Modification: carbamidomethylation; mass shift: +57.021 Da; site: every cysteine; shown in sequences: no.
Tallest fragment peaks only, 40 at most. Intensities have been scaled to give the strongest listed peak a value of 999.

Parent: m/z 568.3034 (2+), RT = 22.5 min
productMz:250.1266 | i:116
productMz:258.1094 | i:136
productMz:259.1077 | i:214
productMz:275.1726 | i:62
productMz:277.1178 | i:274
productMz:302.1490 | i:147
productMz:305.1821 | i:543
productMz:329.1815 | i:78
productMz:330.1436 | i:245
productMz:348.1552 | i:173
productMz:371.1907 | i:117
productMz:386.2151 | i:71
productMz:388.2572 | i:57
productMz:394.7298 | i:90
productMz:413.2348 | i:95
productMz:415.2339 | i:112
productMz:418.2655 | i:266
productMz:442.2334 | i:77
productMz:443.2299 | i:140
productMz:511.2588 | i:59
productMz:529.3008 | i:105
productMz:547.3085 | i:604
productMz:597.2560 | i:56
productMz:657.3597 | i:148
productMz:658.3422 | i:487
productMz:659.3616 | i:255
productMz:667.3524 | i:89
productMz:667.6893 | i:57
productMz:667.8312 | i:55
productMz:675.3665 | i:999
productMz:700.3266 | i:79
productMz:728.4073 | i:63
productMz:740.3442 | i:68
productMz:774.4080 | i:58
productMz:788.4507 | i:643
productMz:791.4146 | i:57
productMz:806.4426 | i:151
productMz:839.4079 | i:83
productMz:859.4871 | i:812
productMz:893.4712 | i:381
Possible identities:
1. EFALQEISAK, secure, 99%
PTMs: none; Chemical formula: C51H82N12O17; Theoretical neutral mass: 1134.5921 Da; Precursor error: +0.1 ppm; Cleavages seen: 6 of 9; Protein: Hsp70 family protein (HNV28_31390, A0A4Y6CB48); Taxon: Myxococcus xanthus; Order not fixed by the main ion series: E1-F2, S8-K10
Annotated peaks: int. QE = 258.1094 | b(2)-H2O = 259.1077 | b(2) = 277.1178 | y(3) = 305.1821 | y(6)-H2O^2+ = 329.1815 | b(3)-H2O = 330.1436 | b(3) = 348.1552 | int. LQE = 371.1907 | y(7)-NH3^2+ = 386.2151 | y(7)^2+ = 394.7298 | y(4) = 418.2655 | b(4)-H2O = 443.2299 | y(5)-H2O = 529.3008 | y(5) = 547.3085 | y(6)-H2O = 657.3597 | y(6)-NH3 = 658.3422 | y(6) = 675.3665 | b(6)-H2O = 700.3266 | y(7) = 788.4507 | y(8) = 859.4871

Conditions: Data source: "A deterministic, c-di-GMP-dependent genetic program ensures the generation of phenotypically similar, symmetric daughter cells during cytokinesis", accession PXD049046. The sample is from Myxococcus xanthus. Conditions of this sample: material: cells; treatment: biotin 100 µM and cephalexin 35 µg/ml; time: 4 h; medium: 1% CTT liquid medium; extract: streptavidin enrichment of biotinylated proteins, on-bead tryptic digest. The digesting enzyme was trypsin. Acquisition: HCD on Orbitrap Exploris 480.